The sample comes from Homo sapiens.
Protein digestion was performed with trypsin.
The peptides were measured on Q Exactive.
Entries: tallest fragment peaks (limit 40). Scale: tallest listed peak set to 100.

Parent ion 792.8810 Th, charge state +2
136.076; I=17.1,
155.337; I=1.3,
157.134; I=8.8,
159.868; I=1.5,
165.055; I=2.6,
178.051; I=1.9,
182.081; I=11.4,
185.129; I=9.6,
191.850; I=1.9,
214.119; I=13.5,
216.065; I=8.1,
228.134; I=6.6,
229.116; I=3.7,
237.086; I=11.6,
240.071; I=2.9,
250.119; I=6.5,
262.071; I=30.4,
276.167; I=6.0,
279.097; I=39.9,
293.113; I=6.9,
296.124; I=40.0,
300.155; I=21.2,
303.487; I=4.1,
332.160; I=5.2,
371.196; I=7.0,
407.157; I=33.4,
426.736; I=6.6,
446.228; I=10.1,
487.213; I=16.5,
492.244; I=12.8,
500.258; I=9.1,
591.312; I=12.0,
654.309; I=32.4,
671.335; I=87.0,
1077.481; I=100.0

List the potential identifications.
ALDASNVYENIVNY
Conf.: confident, 99%

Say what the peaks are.
136.076 is immonium Y | 157.134 is a2 | 182.081 is y1 | 185.129 is b2 | 214.119 is internal-NV | 228.134 is internal-NI | 229.116 is internal-LD | 279.097 is y2-NH3 | 293.113 is internal-YE | 296.124 is y2 | 300.155 is b3 | 371.196 is b4 | 407.157 is internal-YEN | 654.309 is b7-NH3 | 671.335 is b7 | 1077.481 is b10

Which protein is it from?
Laminin subunit alpha-4 (LAMA4, Q16363), residues 620 to 633.

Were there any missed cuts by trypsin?
Missed cleavages: none.

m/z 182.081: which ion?
It is y1 at m/z 182.081: the last residue (Y), charge 1+.

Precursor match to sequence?
The m/z should be 792.8807 in theory, so the error is +0.4 ppm.